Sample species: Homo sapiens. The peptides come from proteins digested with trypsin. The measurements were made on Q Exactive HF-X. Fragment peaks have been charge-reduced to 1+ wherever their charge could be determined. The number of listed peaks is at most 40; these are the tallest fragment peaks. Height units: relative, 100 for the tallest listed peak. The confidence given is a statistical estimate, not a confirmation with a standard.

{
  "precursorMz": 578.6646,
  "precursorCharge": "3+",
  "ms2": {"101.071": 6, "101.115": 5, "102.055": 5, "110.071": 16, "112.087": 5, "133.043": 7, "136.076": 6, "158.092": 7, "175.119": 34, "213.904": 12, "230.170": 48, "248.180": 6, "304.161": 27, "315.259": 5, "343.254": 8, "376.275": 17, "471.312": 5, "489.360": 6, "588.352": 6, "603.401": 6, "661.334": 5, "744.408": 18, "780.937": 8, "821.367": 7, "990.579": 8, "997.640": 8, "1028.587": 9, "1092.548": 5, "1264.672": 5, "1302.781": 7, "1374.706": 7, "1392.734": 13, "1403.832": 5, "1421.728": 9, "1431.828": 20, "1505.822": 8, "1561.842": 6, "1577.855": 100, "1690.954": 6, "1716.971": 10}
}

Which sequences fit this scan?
{"(tmt)-LQSGEVTK(tmt)EER": "99%"}

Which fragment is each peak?
tag ion	230.170
y_1	175.119
y_2	304.161
b_5	744.408
y_6	990.579
b_1	343.254
y_10-NH3	1374.706
y_1-NH3	158.092
imm(Q)	101.071
TK(tmt)E internal	588.352
a_1	315.259
b_2	471.312
imm(R-NH3)	112.087
imm(E)	102.055

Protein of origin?
Putative monooxygenase p33MONOX (KIAA1191, Q96A73), residues 157 to 167.